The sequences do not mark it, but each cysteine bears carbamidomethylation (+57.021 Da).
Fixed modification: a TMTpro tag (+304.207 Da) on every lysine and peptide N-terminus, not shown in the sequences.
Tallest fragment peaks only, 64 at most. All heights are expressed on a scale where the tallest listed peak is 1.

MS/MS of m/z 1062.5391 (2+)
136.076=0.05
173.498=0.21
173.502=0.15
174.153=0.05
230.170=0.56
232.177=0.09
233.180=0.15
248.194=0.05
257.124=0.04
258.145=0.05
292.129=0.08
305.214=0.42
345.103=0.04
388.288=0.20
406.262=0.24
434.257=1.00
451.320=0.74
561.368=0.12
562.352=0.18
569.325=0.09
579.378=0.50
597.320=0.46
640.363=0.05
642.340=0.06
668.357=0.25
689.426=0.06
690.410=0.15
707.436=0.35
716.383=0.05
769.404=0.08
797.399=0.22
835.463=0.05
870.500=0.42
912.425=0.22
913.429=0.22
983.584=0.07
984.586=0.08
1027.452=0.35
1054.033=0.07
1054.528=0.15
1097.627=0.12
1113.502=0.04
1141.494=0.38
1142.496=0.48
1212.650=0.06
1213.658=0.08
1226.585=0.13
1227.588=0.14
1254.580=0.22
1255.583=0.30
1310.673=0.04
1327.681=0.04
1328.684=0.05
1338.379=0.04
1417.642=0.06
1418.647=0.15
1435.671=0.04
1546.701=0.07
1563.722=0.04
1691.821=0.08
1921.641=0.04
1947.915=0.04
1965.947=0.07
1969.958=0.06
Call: EYAEDDNIYQQK (99%)
Mods: only the fixed ones
Monoisotopic mass: 2123.0668 Da
Mass error: -1.5 ppm
Intensity explained: 79%
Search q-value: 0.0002
Residues the ladder does not order: none
Explained peaks:
b1	434.257
y1	451.320
y2	579.378
b7 13C	1142.496
b2	597.320
whole tag	305.214
y4	870.500
b7	1141.494
y3	707.436
b6	1027.452
b8 13C	1255.583
b3	668.357
a1	406.262
b4	797.399
b5 13C	913.429
b8	1254.580
b5	912.425
y2-NH3	562.352
y3-NH3	690.410
prec-NH3^2+ 13C	1054.528
a8 13C	1227.588
a8	1226.585
y2-H2O	561.368
y6	1097.627
a2	569.325
y5 13C	984.586
y7 13C	1213.658
YQ internal	292.129
a4	769.404
y5	983.584
prec-NH3^2+	1054.033
y3-H2O	689.426
y7	1212.650
b9	1417.642
a3	640.363
y8 13C	1328.684
imm. Y	136.076
a7	1113.502
DDN internal	345.103
QQ internal	257.124
y8	1327.681

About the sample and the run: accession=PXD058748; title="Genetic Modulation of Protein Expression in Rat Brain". organism=Rattus norvegicus. Sample conditions: material: whole brain. Enzymatic digestion was performed using trypsin. How were the spectra acquired? On Orbitrap Fusion, using HCD.